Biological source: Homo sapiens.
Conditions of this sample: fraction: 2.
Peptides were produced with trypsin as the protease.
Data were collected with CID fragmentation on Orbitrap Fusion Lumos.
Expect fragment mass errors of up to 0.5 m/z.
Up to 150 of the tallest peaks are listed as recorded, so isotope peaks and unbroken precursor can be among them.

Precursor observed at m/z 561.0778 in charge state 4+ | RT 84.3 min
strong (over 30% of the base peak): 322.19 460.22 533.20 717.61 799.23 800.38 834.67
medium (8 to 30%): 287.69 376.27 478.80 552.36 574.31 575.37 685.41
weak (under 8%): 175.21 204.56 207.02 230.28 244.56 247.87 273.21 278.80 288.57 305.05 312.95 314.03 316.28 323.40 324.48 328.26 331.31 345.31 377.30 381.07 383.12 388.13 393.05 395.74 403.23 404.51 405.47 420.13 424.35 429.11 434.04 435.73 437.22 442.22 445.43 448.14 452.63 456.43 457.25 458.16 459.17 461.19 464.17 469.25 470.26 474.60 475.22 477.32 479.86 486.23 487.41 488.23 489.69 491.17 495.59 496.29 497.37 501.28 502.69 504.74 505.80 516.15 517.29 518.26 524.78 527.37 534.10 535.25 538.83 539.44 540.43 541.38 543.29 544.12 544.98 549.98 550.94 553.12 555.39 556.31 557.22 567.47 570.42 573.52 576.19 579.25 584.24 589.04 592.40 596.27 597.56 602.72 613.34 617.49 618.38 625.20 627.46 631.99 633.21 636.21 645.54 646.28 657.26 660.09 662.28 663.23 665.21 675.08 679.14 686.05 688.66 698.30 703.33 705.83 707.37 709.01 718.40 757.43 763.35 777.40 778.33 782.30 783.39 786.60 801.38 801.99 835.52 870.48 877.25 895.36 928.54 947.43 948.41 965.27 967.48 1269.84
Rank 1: [+229.1629]-VNK[+229.1629]PMELYYAPTK[+229.1629], probability 99%
Mods: a TMT 6/10/11-plex tag on the N-terminus, a TMT 6/10/11-plex tag on K3 and a TMT 6/10/11-plex tag on K13 | Precursor mass error: -1.2 ppm | Intensity explained: 48% | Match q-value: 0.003 | Taxon: Homo sapiens | Precursor neutral mass: 2240.282 Da | Order taken from the database: V1-K3, P4-E6, L7-Y8
Peak annotations: y3^2 at 287.69 | y1 at 376.27 | y1+i at 377.30 | y2-NH3 at 460.22 | y2-NH3+i at 461.19 | y2 at 477.32 | y3-H2O at 556.31 | y3-H2O+i at 557.22 | y3 at 574.31 | y3+i at 575.37 | b6^2 at 579.25 | b8^2 at 717.61 | b9^2 at 799.23 | b3 at 800.38 | b3+i at 801.38 | b10^2 at 834.67